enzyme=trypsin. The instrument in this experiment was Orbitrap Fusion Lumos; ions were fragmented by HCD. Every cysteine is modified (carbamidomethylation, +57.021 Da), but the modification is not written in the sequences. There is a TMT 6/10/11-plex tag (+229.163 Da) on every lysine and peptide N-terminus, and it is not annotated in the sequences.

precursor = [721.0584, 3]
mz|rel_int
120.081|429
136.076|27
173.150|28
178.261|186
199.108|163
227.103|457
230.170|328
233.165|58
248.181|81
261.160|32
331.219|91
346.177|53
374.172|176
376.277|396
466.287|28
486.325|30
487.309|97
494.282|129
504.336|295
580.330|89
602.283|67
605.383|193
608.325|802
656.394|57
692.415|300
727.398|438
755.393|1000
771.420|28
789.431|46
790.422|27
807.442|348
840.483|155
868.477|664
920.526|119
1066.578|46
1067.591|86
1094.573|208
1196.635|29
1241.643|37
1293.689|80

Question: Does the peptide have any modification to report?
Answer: The answer is no.

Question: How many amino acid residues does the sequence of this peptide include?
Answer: It has 14 residues.

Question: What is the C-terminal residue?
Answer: K, that is, lysine.

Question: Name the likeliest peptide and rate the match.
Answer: TYNFLPEFLDSTQK
Chance of being right: 0.99

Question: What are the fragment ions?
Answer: imm(F) 120.081, imm(Y) 136.076, PE-CO internal 199.108, PE internal 227.103, cleaved tag 230.170, FL-CO internal 233.165, FL internal 261.160, b1 331.219, PEF internal 374.172, y1 376.277, a2 466.287, y2-H2O 486.325, y2-NH3 487.309, b2 494.282, y2 504.336, a3 580.330, PEFLD internal 602.283, y3 605.383, b3 608.325, y4 692.415, a4 727.398, b4 755.393, y5-H2O 789.431, y5-NH3 790.422, y5 807.442, a5 840.483, b5 868.477, y6 920.526, a7 1066.578, y7 1067.591, b7 1094.573, y8 1196.635, b8 1241.643, y9 1293.689

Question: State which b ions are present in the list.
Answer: b1, b2, b3, b4, b5, b7 and b8.